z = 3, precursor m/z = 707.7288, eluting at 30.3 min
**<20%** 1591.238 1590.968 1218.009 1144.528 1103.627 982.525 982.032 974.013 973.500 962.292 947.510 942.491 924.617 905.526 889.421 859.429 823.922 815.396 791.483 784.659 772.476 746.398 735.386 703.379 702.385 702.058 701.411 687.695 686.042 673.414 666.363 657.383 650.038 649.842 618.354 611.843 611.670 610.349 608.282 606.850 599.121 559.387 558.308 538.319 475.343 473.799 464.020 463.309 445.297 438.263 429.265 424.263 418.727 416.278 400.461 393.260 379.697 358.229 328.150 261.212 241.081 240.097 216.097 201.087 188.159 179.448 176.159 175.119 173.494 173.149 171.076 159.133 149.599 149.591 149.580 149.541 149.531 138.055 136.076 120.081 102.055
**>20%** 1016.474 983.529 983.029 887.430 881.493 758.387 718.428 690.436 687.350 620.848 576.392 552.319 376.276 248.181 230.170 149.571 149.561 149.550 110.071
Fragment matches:
intact tag	230.170
b6^2	620.848
b5^2	552.319
y1	376.276
immonium H	110.071
y4	718.428
y5	881.493
b7^2	702.385
y2	475.343
b3^2	438.263
b5	1103.627
precursor-17^3	702.058
b9^2	823.922
immonium E	102.055
immonium Y	136.076
b6-18^2	611.843
Proposed peptide: (+229.16)-K(+229.16)QC(+57.02)VEHYNEVK(+229.16) (0.98)
PTMs: a TMT 6/10/11-plex tag on the N-terminus, a TMT 6/10/11-plex tag on K1, carbamidomethylation on C3 and a TMT 6/10/11-plex tag on K11; Formula: C85[13C]12H156N21[15N]3O26S; Mass error: -0.5 ppm; Neutral mass: 2120.165 Da

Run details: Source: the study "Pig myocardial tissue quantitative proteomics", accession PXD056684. This one is from Sus scrofa domesticus. The sample: strain: Large White; material: myocardial tissue. Peptides were generated by digestion with trypsin. The fragmentation method was HCD, and the measurements were made on Orbitrap Fusion.